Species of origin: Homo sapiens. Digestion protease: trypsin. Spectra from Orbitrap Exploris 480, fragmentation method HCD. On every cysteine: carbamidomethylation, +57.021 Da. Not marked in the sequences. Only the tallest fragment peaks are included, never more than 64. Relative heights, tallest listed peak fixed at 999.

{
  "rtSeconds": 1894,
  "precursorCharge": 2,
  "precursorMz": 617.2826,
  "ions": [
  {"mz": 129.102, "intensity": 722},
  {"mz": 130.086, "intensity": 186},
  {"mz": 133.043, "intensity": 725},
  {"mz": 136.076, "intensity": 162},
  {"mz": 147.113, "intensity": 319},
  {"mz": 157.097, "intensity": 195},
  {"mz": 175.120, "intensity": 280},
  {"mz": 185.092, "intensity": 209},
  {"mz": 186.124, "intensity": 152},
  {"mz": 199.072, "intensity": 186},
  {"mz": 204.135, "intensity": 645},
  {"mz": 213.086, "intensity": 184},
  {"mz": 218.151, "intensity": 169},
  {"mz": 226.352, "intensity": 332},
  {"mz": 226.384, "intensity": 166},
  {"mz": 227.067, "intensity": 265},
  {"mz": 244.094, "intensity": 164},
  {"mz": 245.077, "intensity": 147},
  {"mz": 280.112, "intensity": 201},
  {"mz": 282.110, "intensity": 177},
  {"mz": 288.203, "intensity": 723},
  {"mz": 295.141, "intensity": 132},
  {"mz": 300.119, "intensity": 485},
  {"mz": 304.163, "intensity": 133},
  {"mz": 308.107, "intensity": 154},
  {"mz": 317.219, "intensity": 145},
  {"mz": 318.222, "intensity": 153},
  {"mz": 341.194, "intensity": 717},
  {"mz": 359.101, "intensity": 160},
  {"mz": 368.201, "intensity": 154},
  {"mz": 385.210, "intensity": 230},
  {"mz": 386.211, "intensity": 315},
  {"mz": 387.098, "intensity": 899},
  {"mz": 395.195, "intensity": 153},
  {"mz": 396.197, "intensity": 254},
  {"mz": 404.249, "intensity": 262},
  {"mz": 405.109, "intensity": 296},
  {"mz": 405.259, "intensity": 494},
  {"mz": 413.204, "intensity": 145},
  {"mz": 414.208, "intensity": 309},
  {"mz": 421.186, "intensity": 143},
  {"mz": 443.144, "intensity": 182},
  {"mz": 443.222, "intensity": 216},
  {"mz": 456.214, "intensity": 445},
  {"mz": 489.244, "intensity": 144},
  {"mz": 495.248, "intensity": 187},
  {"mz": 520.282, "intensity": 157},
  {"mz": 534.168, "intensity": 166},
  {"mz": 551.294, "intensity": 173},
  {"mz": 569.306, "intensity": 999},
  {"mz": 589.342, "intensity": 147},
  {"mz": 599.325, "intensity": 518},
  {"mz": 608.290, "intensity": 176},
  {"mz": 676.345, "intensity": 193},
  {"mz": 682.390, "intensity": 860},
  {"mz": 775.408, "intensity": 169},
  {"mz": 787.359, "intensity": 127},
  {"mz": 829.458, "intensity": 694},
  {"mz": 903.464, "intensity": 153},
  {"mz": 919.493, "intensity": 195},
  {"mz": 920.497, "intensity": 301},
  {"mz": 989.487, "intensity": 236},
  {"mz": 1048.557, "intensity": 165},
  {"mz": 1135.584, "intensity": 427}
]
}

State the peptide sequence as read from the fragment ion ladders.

Precursor (2+) at m/z 617.2826: neutral mass 1232.551 Da.

y ions: C-terminus first, starting mass water plus a proton (19.018):
y1 147.113: +128.095 = K
y2 204.135: +57.022 = G
y3 341.194: +137.059 = H
y5 569.306: +228.112 = a gap that may be D + L/I, or E + V, or M + P (this step gives no order)
y6 682.390: +113.084 = L/I
y7 829.458: +147.068 = F
y8 989.487: +160.029 = C(+57.02)
From: last y ion; to: whole peptide (MH+); difference: 244.07 = a gap that may be D + E, or M(+15.99) + P (this step gives no order)

In the b series, reading runs from the N-terminus and begins at a proton (1.007):
b2 245.077: +244.070 = a gap that may be D + E, or M(+15.99) + P (this step gives no order)
b3 405.109: +160.032 = C(+57.02)

So far the sequence reads <gap 244.070>CFL<gap 228.112>HGK, with masses in place of the unread parts. L is written for L/I.

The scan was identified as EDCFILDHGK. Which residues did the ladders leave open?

Gap 244.070 -> ED (244.070)
Gap 228.112 -> LD (228.111)
Total: 1232.550 Da calculated, 1232.551 Da from the precursor.

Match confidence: 0.99
Peak labels: 569.306 is y5 | 387.098 is b3-H2O | 682.390 is y6 | 133.043 is imm(C(cam)) | 129.102 is y1-H2O | 341.194 is y3 | 829.458 is y7 | 204.135 is y2 | 147.113 is y1 | 405.109 is b3 | 227.067 is b2-H2O | 989.487 is y8 | 495.248 is y8 2+ | 130.086 is y1-NH3 | 551.294 is y5-H2O | 534.168 is b4-H2O | 186.124 is y2-H2O | 245.077 is b2